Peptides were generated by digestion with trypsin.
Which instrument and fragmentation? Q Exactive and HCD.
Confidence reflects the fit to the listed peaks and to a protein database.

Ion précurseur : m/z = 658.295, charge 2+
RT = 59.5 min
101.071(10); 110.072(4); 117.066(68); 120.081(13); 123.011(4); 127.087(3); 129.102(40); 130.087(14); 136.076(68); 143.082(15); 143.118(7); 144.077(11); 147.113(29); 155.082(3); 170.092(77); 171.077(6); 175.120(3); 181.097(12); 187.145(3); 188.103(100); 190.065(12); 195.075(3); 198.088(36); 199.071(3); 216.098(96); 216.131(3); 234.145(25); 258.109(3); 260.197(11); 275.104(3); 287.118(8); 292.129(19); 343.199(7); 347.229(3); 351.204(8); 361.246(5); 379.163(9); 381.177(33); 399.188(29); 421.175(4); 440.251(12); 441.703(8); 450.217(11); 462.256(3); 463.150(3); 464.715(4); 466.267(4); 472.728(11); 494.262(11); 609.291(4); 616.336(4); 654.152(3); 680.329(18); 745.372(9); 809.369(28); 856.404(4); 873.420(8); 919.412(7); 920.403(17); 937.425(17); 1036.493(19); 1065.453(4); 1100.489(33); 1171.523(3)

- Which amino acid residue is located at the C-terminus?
  Lysine (K)

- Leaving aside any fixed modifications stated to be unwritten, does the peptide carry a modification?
  Yes. Modification(s): carbamidomethylation on the N-terminus and oxidation on M7.

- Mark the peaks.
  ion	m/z
y1	147.113
y2	234.145
y3	347.229
y4	462.256
y5	609.291
y6	680.329
y7	809.369
y8	937.425
y9	1100.489
y10	1171.523
b2	216.098
b3	379.163
y1-H2O	129.102
y1-NH3	130.087
y2-H2O	216.131
y7-CH4SO	745.372
y8-H2O	919.412
y8-NH3	920.403
y9-CH4SO	1036.493
b2-H2O	198.088
a1	117.066
a2	188.103
internal QE	258.109
internal YQ	292.129
internal YQE	421.175
internal EAM(+15.99)D	463.150
imm Q	101.071
imm Y	136.076

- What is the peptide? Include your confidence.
  (+57.02)-SAYQEAM(+15.99)DISK, 90%

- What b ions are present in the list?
  b2 and b3.

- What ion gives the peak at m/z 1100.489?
  You are looking at y9 at m/z 1100.489, which corresponds to the last 9 residues (YQEAMDISK), charge 1+.